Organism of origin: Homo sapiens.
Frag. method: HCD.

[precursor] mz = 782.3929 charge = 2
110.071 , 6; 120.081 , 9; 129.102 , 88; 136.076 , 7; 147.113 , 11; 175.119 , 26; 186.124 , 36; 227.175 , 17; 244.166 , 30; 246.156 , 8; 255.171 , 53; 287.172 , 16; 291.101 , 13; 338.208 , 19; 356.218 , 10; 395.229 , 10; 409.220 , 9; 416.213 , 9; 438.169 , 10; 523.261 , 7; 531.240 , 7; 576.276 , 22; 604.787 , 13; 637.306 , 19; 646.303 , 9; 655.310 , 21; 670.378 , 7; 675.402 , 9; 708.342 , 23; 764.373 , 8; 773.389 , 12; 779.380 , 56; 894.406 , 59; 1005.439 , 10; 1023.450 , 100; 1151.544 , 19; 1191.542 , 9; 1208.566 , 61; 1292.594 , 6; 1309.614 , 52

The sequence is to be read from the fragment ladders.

Precursor (2+) at m/z 782.3929: neutral mass 1562.771 Da.

y series, C-terminal end first, starting from the mass of water plus a proton (19.018):
y1 175.119: +156.101 = R
y2 246.156: +71.037 = A
y3 409.220: +163.064 = Y
y4 523.261: +114.041 = N
y5 637.306: +114.045 = N
y6 708.342: +71.036 = A
y7 779.380: +71.038 = A
y8 894.406: +115.026 = D
y9 1023.450: +129.044 = E
y10 1151.544: +128.094 = K
y11 1208.566: +57.022 = G
End of the y ladder to MH+: 355.21 = an open gap

From the N-terminus, the b series, with one proton (1.007) as its origin:
b ion 356.218: +355.211 = an open gap
b ion 670.378: +314.160 = a gap that fits K + W (order open)

Putting the steps together: (355.211 Da)GKEDAANNYAR. This is not a full sequence.

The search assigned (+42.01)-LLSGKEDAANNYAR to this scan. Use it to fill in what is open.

355.211 Da is (+42.01)-LLS, whose residues add up to 355.211.
Whole peptide: calculated 1562.769 Da, measured 1562.771.

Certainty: 99%
Fragment ions:
175.119 → y1
246.156 → y2
409.220 → y3
523.261 → y4
637.306 → y5
708.342 → y6
779.380 → y7
894.406 → y8
1023.450 → y9
1151.544 → y10
576.276 → y10++
1208.566 → y11
604.787 → y11++
356.218 → b3
670.378 → b6
1005.439 → y9-H2O
1191.542 → y11-NH3
338.208 → b3-H2O
395.229 → b4-H2O
773.389 → prec-H2O++
186.124 → internal-GK
136.076 → imm(Y)